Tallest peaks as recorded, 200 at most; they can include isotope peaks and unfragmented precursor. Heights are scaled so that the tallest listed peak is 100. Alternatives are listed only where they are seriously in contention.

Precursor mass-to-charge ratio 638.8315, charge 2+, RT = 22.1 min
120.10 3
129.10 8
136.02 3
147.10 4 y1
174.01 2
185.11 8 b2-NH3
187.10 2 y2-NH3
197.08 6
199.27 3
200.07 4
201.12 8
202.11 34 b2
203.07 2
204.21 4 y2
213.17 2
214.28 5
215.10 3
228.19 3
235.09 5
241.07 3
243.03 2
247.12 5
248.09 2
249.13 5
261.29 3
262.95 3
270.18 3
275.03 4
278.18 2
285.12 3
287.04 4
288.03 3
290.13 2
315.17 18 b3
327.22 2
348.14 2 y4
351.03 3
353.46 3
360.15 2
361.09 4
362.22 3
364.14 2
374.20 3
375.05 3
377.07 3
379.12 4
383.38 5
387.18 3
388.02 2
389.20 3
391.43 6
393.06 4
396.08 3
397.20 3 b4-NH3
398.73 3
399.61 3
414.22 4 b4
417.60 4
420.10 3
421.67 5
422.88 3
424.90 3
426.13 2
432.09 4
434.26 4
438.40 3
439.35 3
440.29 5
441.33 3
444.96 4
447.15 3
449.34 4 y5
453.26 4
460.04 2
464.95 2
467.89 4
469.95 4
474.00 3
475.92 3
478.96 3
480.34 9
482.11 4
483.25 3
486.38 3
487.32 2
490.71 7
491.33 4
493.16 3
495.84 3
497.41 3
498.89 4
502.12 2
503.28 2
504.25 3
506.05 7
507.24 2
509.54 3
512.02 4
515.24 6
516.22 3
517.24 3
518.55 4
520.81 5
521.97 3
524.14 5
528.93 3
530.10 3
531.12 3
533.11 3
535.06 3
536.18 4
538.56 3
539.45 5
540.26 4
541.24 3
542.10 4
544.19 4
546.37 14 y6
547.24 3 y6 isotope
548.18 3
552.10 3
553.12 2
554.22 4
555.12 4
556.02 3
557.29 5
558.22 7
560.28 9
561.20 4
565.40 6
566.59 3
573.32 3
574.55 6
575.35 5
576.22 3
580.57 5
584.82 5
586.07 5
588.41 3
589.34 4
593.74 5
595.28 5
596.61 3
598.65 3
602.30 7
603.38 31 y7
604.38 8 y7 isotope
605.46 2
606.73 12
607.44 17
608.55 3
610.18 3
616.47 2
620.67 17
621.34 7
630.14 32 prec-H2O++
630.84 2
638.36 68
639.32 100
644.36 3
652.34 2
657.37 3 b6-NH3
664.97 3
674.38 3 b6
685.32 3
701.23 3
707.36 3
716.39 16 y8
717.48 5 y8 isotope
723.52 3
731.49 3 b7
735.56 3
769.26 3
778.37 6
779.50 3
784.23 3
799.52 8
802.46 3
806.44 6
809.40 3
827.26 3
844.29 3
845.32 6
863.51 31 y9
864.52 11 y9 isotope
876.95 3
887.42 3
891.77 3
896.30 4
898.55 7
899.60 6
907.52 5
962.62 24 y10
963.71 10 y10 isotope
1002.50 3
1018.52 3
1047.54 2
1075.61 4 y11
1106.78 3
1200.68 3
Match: SNIVM[Oxidation]LGPTGSGK
ID confidence: 99%
Modified residues: oxidation on M5; Calculated monoisotopic mass: 1275.6493 Da; Precursor error: -0.7 ppm; Matched intensity: 25%; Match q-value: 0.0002; From protein: ATP-dependent Clp protease ATP-binding subunit ClpX (clpX, B8I8F6); Protein positions: 110-122; Species: Ruminiclostridium cellulolyticum; Precursor neutral mass: 1275.648 Da

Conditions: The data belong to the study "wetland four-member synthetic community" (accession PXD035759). Experimental condition: organism: Ruminiclostridium cellulolyticum + Desulfovibrio vulgaris + Methanospirillum hungatei + Methanosaeta concilii; strain: H10 + Hildenborough + JF-1 + GP6; material: cells (quad-culture cell pellet); medium: modified VM medium with 10 g/L cellulose. The proteins had been digested by trypsin. How were the spectra acquired? On LTQ Orbitrap Elite, using HCD. The fragment scans are low resolution (about ±0.5 m/z).